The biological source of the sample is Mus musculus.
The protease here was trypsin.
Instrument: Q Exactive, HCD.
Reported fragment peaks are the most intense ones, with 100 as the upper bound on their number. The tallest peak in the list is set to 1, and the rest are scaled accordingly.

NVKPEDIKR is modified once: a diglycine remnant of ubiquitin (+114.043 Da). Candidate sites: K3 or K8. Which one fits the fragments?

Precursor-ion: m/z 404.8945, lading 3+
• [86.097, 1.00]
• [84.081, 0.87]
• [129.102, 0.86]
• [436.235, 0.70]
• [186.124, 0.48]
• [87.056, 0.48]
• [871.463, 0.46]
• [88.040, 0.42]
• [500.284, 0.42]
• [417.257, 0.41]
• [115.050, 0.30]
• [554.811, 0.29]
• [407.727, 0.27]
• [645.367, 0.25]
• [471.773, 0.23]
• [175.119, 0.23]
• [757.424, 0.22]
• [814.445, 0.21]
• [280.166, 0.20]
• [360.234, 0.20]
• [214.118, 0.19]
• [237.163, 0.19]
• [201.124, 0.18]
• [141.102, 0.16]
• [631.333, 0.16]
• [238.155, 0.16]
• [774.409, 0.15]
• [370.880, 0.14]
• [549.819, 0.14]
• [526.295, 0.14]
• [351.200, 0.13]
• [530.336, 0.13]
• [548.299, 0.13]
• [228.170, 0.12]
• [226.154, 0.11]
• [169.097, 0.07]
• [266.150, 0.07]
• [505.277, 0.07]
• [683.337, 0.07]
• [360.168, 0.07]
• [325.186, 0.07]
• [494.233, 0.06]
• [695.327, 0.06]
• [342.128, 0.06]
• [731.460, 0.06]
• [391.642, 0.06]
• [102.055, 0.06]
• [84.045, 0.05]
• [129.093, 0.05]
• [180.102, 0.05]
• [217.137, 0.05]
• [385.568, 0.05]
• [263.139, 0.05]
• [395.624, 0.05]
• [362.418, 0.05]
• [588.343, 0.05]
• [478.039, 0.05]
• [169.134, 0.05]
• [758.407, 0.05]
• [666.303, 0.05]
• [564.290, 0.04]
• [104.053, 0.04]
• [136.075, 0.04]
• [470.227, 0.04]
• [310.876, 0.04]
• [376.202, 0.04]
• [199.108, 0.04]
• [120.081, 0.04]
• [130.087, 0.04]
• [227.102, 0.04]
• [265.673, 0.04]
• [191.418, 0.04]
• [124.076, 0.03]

Looking at y2+ at 417.257, y6++ at 436.235 and y6+ at 871.463, the match is with K8, not with K3. The modification is assigned to K8: NVKPEDIK[+114.0429]R.

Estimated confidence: 0.99
Peak annotations:
mz,ion
84.045,E-H2O immonium
84.081,K-NH3 immonium
86.097,L/I immonium
87.056,a1+
88.040,D immonium
102.055,E immonium
175.119,y1+
186.124,a2+
199.108,int. PE-CO
214.118,b2+
226.154,int. KP
227.102,int. PE
228.170,int. VK
265.673,y3++
325.186,b3-NH3+
342.128,int. PED
417.257,y2+
436.235,y6++
470.227,int. KPED
500.284,y7++
530.336,y3+
549.819,y8++
645.367,y4+
666.303,b6-NH3+
683.337,b6+
774.409,y5+
871.463,y6+